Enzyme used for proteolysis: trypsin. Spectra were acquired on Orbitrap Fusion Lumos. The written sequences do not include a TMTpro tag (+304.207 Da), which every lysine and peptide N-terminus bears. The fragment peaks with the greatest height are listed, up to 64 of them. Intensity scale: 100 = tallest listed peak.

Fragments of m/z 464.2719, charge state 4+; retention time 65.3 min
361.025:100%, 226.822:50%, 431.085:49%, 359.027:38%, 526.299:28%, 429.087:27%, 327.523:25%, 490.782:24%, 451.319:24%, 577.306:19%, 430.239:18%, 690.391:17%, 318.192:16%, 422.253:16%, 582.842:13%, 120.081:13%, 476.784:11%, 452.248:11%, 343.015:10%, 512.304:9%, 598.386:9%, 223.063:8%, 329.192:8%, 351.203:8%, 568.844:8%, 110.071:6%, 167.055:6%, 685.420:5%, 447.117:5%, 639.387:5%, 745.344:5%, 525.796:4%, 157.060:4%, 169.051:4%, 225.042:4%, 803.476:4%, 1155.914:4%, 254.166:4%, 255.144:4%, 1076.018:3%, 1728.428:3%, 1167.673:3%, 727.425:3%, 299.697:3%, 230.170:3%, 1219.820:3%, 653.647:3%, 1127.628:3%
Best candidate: N(deam)GRLPHALLFTGPR
Est. probability: 0.90
Close rivals: none close
Monoisotopic mass: 1853.0596 Da | Intensity explained: 32% | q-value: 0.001 | Taxon: Bdellovibrio bacteriovorus
Labelled peaks: 110.071 (immonium H), 120.081 (immonium F), 255.144 (y2-NH3), 327.523 (b6 3+), 329.192 (y3), 351.203 (b7 3+), 422.253 (b5 2+), 430.239 (y4), 490.782 (b6 2+), 526.299 (b7 2+), 577.306 (y5), 582.842 (b8 2+), 639.387 (b9 2+), 690.391 (y6), 803.476 (y7)